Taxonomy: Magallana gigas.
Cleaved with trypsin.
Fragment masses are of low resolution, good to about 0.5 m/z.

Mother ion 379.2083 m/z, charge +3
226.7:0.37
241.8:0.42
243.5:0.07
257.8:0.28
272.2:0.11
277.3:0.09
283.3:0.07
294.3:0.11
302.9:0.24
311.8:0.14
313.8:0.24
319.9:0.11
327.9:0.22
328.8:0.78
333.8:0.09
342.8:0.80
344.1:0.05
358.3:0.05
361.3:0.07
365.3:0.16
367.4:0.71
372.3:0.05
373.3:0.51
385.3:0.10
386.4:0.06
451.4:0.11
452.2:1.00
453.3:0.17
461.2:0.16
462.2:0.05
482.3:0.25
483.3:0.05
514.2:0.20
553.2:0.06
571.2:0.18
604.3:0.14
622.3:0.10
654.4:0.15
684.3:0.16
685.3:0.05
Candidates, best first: {"DRLEGLSAFK": "high"}
Calculated monoisotopic mass: 1134.6033 Da
Precursor mass error: -0.2 ppm
Bond coverage: 7 of 9
Observed mass: 1134.603 Da
Order taken from the database: D1-R2, F9-K10
Peak assignments:
226.7:0.37 = y4++
241.8:0.42 = n/a
243.5:0.07 = n/a
257.8:0.28 = b4++
272.2:0.11 = b2
277.3:0.09 = b5-H2O++ or y2-NH3
283.3:0.07 = y5++
294.3:0.11 = y2
302.9:0.24 = n/a
311.8:0.14 = y6++
313.8:0.24 = n/a
319.9:0.11 = n/a
327.9:0.22 = n/a
328.8:0.78 = n/a
333.8:0.09 = b6-H2O++
342.8:0.80 = b6++
344.1:0.05 = n/a
358.3:0.05 = n/a
361.3:0.07 = n/a
365.3:0.16 = y3
367.4:0.71 = n/a
372.3:0.05 = n/a
373.3:0.51 = precursor-H2O+++
385.3:0.10 = b3
386.4:0.06 = n/a
451.4:0.11 = n/a
452.2:1.00 = y4
453.3:0.17 = y4 13C
461.2:0.16 = n/a
462.2:0.05 = n/a
482.3:0.25 = n/a
483.3:0.05 = n/a
514.2:0.20 = b4
553.2:0.06 = b5-H2O
571.2:0.18 = b5
604.3:0.14 = n/a
622.3:0.10 = y6
654.4:0.15 = n/a
684.3:0.16 = b6
685.3:0.05 = b6 13C